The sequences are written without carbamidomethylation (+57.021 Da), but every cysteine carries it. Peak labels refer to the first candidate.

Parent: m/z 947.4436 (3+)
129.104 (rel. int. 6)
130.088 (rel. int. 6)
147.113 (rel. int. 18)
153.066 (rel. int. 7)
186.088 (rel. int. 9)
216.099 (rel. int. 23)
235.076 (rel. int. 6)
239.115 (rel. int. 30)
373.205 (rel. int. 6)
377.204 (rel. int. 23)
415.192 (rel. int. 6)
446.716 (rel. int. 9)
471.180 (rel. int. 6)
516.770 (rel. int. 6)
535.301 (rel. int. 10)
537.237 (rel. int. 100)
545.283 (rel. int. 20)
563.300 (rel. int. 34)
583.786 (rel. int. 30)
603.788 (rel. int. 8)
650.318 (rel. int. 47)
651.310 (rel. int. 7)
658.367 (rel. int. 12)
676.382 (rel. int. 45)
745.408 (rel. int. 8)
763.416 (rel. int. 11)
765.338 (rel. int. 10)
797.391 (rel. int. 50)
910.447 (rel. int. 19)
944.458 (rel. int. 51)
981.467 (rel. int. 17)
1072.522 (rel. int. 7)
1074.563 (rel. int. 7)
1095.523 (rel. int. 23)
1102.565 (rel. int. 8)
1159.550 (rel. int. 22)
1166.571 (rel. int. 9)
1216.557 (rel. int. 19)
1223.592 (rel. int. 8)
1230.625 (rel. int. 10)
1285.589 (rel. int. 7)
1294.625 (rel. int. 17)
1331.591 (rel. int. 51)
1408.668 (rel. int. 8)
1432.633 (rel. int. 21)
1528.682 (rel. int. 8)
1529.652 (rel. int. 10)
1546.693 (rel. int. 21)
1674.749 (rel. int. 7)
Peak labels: 147.11 = y1 +K; 377.20 = y3 +TE; 537.24 = y4 +C; 650.32 = y5 +I; 797.39 = y6 +F; 944.46 = y7 +F; 1072.52 = y8 +Q; 1159.55 = y9 +S; 1216.56 = y10 +G; 1331.59 = y11 +N(deam); 1432.63 = y12 +T; 1546.69 = y13 +N; 1674.75 = y15 +GA; 239.12 = b2 +HT; 563.30 = b6; 676.38 = b7 +L; 763.42 = b8 +S; 910.45 = b9 +M(ox); 1095.52 = b11 +AN; 1166.57 = b12 +A; 583.79 = b12^2; 1223.59 = b13 +G; 1294.63 = b14 +A; 1408.67 = b15 +N; 129.10 = y1-18; 130.09 = y1-17; 1528.68 = y13-18; 1529.65 = y13-17; 765.34 = y13-17^2; 545.28 = b6-18; 658.37 = b7-18; 745.41 = b8-18; 373.21 = b8-18^2; 446.72 = b9-18^2; 1102.57 = b12-64; 603.79 = b13-17^2; 1230.63 = b14-64; 535.30 = a6; 186.09 = internal-AN; 216.10 = internal-NT; 235.08 = internal-SM(ox)
Putative IDs:
1) HTGPGILSM(ox)ANAGANTN(deam)GSQFFICTEK (confident)
Calculated monoisotopic mass: 2839.2905 Da
Share of listed intensity explained: 93%
Cleavages seen: 20 of 26
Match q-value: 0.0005
Protein: Peptidyl-prolyl cis-trans isomerase CYP19-1 (CYP19-1, Q38900)

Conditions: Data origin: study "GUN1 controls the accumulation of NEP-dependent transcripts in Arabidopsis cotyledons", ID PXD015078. The sample under study is from Arabidopsis thaliana. Sample details: strain: Col-0; genotype: wild type; material: seedlings (cotyledons); treatment: lincomycin; time: 6 days after sowing; extract: soluble protein fraction. Digest: trypsin. The instrument was Q Exactive.